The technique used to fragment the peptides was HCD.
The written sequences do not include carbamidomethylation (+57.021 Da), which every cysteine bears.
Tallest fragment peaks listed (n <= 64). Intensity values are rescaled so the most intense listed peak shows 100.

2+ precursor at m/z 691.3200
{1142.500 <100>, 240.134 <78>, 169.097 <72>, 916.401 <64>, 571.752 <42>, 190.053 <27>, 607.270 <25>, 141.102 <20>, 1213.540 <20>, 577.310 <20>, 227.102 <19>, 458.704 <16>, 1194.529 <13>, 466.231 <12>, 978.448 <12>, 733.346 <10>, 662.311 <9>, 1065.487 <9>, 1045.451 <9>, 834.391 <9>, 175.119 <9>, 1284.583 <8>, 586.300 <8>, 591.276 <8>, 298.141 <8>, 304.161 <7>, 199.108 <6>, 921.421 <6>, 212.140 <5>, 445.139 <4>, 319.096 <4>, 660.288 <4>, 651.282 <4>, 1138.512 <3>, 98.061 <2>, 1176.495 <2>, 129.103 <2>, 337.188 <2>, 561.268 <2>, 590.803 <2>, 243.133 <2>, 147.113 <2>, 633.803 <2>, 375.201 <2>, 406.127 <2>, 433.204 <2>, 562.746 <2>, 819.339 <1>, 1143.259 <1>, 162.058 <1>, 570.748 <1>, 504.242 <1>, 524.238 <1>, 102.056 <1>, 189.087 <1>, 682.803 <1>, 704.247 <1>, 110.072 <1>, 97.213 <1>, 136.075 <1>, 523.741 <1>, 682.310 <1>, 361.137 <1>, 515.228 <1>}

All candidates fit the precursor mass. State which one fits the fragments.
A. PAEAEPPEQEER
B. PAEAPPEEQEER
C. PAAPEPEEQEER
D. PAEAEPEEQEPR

Option C, PAAPEPEEQEER. Matched b and y fragment ions: 9 for A, 13 for B, 17 for C and 6 for D.

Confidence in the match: 0.99
Annotation:
y9	1142.500
b3	240.134
b2	169.097
y7	916.401
y9++	571.752
y10++	607.270
a2	141.102
y10	1213.540
PE internal	227.102
y7++	458.704
b5	466.231
y8	1045.451
y1	175.119
y11	1284.583
APE internal	298.141
y2	304.161
PE-CO internal	199.108
a3	212.140
b4	337.188
y4	561.268
y3	433.204
y9-H2O++	562.746
y6	819.339
Imm-E	102.056
prec-NH3++	682.803
prec-H2O++	682.310